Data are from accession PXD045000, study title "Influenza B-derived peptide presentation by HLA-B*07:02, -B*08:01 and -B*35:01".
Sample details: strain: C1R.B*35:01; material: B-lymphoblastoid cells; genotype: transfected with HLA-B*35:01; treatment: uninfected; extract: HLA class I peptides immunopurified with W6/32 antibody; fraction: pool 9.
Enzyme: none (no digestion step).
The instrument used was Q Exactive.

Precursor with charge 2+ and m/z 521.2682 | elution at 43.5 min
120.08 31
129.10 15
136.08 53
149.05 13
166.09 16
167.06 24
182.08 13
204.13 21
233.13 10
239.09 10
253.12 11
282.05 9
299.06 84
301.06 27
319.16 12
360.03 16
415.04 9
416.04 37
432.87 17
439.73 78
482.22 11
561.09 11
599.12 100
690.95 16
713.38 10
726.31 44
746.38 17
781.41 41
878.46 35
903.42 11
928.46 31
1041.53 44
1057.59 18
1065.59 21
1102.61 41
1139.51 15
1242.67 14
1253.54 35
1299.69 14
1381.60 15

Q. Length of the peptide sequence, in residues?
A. Residues: 9.

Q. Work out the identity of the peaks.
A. y1 166.09, y2 253.12, y7 781.41, y8 878.46, y8++ 439.73, a2 233.13, precursor 1041.53, immonium Y 136.08

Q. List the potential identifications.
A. YPTEKGLSF (firm, 99%)

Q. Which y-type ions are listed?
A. y1, y2, y7 and y8.

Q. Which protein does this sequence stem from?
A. Neuroguidin (NGDN, Q8NEJ9), residues 44 to 52.

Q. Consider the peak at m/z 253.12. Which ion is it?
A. What appears at m/z 253.12 is y2, namely the last 2 residues (SF), charge 1+.